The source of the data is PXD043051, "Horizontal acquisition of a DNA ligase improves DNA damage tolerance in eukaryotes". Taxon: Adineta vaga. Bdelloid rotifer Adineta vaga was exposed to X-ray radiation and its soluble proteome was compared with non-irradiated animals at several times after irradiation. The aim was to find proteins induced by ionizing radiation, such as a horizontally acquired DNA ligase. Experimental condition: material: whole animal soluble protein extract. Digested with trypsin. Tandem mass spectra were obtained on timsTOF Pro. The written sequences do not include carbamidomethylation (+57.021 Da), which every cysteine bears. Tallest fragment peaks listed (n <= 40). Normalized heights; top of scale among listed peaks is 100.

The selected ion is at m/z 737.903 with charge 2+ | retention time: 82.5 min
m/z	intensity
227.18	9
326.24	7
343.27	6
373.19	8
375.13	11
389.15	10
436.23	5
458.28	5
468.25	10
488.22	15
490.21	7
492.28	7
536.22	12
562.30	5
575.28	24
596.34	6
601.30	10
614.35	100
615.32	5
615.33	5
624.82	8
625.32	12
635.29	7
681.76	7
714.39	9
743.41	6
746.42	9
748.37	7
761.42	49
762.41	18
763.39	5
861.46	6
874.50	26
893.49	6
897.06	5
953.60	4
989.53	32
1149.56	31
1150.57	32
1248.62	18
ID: LLVCDLFPQIEK
Assignment confidence: confident
Calculated monoisotopic mass: 1473.7901 Da
Share of listed intensity explained: 78%
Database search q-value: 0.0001
Measured neutral mass: 1473.791 Da
Interpreted peaks:
  614.35 y5
  761.42 y6
  989.53 y8
  1150.57 y9+i
  1149.56 y9
  874.50 y7
  575.28 y9²⁺
  1248.62 y10
  488.22 LVCD internal
  536.22 CDLF internal
  625.32 y10²⁺+i
  375.13 VCD internal
  601.30 b5
  468.25 PQIE internal
  227.18 b2
  714.39 b6
  373.19 LVC internal
  624.82 y10²⁺
  326.24 b3
  596.34 y5-H2O
  861.46 b7
  743.41 y6-H2O